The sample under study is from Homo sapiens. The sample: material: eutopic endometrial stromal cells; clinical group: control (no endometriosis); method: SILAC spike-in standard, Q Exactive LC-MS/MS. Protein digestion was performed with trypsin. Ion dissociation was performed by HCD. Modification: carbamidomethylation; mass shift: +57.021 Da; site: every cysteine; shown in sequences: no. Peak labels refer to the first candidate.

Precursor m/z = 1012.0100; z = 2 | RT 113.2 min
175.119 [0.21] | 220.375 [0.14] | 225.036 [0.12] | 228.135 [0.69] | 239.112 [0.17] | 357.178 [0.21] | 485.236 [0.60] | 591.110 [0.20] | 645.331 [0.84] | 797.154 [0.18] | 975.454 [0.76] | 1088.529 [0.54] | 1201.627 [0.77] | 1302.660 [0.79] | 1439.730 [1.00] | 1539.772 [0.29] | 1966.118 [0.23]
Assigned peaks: 175.119 y1, 228.135 b2, 357.178 b3, 485.236 b4, 645.331 y6, 975.454 y9, 1088.529 y10, 1201.627 y11, 1302.660 y12, 1439.730 y13
Proposed peptide: VQEQVHTLLSQDQ(+0.98)AQAAR
Reliability: 50%
Other candidates: VQEQVHTLLSQDQAQ(+0.98)AAR (confidence 45%)
From protein: Cytoskeleton-associated protein 4 (CKAP4, Q07065) | Protein positions: 506-523